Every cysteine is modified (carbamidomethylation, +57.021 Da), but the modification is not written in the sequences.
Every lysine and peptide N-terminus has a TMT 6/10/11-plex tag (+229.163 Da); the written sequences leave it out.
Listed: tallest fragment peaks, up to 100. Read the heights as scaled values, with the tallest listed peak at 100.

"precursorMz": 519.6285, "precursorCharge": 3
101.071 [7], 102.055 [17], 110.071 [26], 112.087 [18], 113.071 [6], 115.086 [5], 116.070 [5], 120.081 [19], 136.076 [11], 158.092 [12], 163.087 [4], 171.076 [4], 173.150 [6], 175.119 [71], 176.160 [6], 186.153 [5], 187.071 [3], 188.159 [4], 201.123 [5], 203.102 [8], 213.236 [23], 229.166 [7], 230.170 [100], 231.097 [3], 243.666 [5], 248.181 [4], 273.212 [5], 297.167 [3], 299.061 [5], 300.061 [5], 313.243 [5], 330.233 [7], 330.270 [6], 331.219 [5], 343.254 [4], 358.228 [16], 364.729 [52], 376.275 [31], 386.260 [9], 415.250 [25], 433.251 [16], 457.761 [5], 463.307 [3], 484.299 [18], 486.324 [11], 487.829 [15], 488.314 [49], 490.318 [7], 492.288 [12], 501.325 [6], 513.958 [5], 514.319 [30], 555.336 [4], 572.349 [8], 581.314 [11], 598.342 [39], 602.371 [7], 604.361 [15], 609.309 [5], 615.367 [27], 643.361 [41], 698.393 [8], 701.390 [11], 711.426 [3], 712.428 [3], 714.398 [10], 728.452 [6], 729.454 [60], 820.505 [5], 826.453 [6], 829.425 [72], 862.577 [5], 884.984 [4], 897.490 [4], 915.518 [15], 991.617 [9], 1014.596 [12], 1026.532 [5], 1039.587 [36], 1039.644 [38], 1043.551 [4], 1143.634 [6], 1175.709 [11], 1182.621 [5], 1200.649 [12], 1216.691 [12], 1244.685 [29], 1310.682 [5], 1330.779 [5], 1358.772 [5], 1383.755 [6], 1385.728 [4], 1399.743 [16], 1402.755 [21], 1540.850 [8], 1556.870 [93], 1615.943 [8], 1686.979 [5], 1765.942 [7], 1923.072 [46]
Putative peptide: QGVEADINGLRR [99%]
Calculated mass: 1555.8633 Da
Intensity explained: 47%
Observed mass: 1555.864 Da
Residues whose order the peaks leave open: G9-L10
Ion assignments:
Imm-Q	101.071
Imm-E	102.055
Imm-R-NH3	112.087
y1-NH3	158.092
y1	175.119
tag ion	230.170
a1	330.233
y2	331.219
b1	358.228
y6++	364.729
b2	415.250
y8++	457.761
y4-NH3	484.299
a3	486.324
y4	501.325
b3	514.319
y5-NH3	598.342
y5	615.367
b4	643.361
y6-NH3	711.426
b5	714.398
y6	728.452
y7-NH3	826.453
b6	829.425
y8-NH3	897.490
y9-NH3	1026.532
y9	1043.551
y11-NH3	1182.621
precursor	1556.870

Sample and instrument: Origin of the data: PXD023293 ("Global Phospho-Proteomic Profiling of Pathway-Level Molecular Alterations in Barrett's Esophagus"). Source species: Homo sapiens. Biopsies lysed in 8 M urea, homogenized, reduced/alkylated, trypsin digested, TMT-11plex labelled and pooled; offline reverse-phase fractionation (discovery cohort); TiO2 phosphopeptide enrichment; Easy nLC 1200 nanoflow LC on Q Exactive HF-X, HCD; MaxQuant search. Peptides were generated by digestion with trypsin. MS/MS acquired on Q Exactive HF-X. The peak lists were processed by MaxQuant, which moves fragments of known charge to their 1+ m/z.